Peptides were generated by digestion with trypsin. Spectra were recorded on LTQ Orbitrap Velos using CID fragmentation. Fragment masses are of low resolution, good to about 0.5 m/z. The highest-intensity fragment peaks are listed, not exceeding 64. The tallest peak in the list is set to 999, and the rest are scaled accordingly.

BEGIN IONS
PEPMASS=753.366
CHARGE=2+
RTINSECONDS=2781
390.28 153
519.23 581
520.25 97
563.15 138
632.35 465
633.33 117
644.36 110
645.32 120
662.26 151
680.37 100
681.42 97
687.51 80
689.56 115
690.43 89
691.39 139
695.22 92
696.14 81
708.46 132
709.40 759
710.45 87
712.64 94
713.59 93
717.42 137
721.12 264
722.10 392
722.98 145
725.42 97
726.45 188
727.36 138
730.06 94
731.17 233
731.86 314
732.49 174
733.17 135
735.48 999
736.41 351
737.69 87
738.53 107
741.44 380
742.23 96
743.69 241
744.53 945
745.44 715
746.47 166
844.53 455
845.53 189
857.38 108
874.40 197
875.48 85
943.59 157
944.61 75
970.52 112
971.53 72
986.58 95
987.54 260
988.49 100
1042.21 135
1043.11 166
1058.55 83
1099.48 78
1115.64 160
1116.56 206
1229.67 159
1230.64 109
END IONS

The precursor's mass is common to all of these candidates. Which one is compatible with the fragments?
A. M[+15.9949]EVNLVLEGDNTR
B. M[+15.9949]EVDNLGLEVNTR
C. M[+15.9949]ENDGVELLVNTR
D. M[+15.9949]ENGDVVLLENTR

Result: D, M[+15.9949]ENGDVVLLENTR. Counting the matched b and y ions gives 6 for A, 5 for B, 9 for C and 14 for D.

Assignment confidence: very high
Fragment annotation: 390.28: y3, 519.23: y4, 520.25: y4 iso1, 563.15: b5, 632.35: y5, 633.33: y5 iso1, 644.36: b6-H2O, 645.32: b6-NH3, 662.26: b6, 744.53: p-H2O²⁺, 745.44: y6, 746.47: y6 iso1, 844.53: y7, 845.53: y7 iso1, 857.38: b8-NH3, 874.40: b8, 875.48: b8 iso1, 943.59: y8, 944.61: y8 iso1, 970.52: b9-NH3, 971.53: b9-NH3 iso1, 987.54: b9, 988.49: b9 iso1, 1058.55: y9, 1099.48: b10-NH3, 1115.64: y10, 1116.56: b10, 1229.67: y11